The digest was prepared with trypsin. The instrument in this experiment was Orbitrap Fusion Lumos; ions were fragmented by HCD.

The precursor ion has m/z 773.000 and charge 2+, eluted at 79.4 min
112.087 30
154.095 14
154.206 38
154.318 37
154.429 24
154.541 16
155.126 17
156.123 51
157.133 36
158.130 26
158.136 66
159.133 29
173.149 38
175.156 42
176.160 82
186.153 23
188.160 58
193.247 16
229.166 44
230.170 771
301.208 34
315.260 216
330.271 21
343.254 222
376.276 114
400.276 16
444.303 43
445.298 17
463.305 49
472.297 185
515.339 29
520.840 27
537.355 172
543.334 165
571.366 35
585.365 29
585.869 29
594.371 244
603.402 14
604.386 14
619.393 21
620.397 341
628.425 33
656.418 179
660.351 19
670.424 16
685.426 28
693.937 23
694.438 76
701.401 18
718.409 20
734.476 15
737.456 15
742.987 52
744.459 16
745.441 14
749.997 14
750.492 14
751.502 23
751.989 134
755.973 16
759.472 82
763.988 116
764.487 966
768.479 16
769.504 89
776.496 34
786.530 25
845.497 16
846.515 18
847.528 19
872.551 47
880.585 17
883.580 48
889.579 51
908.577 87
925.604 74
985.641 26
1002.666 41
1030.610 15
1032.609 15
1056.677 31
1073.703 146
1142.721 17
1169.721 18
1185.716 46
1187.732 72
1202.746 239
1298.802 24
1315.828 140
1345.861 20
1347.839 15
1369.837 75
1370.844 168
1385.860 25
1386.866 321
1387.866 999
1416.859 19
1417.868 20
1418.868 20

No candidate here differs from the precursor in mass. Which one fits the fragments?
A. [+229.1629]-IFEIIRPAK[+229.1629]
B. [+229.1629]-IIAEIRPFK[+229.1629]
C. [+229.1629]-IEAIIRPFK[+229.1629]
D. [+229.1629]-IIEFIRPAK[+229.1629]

C
Matched ions (b and y): 5 for A, 13 for B, 18 for C and 5 for D.

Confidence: 99%
Interpreted peaks:
- 112.087: imm. R-NH3
- 230.170: whole tag
- 315.260: a1+
- 343.254: b1+
- 376.276: y1+
- 444.303: a2+
- 445.298: y5++
- 463.305: b6++
- 472.297: b2+
- 515.339: a3+
- 537.355: y7++
- 543.334: b3+
- 585.365: b8++
- 585.869: b8++ M+1
- 620.397: y3+
- 628.425: a4+
- 656.418: b4+
- 759.472: y4-NH3+
- 763.988: precursor-H2O++
- 764.487: precursor-NH3++
- 769.504: b5+
- 776.496: y4+
- 872.551: y5-NH3+
- 889.579: y5+
- 908.577: b6-NH3+
- 925.604: b6+
- 985.641: y6-NH3+
- 1002.666: y6+
- 1056.677: y7-NH3+
- 1073.703: y7+
- 1169.721: b8+
- 1185.716: y8-NH3+
- 1202.746: y8+